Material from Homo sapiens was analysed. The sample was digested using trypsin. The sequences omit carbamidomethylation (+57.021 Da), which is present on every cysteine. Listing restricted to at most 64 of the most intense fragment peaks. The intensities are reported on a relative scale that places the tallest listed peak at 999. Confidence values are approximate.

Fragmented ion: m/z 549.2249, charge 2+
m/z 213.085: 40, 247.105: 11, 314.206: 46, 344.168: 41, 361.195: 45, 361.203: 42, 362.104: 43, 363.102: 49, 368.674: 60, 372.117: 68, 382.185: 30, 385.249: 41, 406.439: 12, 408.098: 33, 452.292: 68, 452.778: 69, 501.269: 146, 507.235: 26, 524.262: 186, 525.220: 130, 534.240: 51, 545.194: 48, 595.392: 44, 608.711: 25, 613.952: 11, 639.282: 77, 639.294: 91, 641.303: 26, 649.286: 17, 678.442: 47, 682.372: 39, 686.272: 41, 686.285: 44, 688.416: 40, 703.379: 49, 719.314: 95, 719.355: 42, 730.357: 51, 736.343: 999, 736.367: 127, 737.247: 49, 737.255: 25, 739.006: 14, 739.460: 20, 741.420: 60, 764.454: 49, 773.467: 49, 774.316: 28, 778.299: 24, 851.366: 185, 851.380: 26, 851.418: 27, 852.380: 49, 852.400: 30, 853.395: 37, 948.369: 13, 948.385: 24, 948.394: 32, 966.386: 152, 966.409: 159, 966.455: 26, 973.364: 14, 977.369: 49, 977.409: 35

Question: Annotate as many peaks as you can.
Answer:
| m/z | ion |
|---|---|
| 361.20 | y(2) +WR |
| 524.26 | y(3) +Y |
| 639.29 | y(4) +D |
| 736.34 | y(5) +P |
| 368.67 | y(5)(2+) |
| 851.37 | y(6) +D |
| 966.39 | y(7) +D |
| 362.10 | b(3) +MDD |
| 737.25 | b(6) +PDY |
| 344.17 | y(2)-NH3 |
| 507.24 | y(3)-NH3 |
| 719.31 | y(5)-NH3 |
| 948.39 | y(7)-H2O |
| 213.09 | int(DP) |

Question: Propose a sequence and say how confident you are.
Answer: MDDPDYWR (confidence 0.99)

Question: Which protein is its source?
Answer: Ribosome biogenesis protein BOP1 (BOP1, Q14137), residues 176 to 183.

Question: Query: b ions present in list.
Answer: b3 and b6.

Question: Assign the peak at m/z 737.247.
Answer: The peak at m/z 737.247 comes from b(6), that is, the first 6 residues (MDDPDY), charge 1+.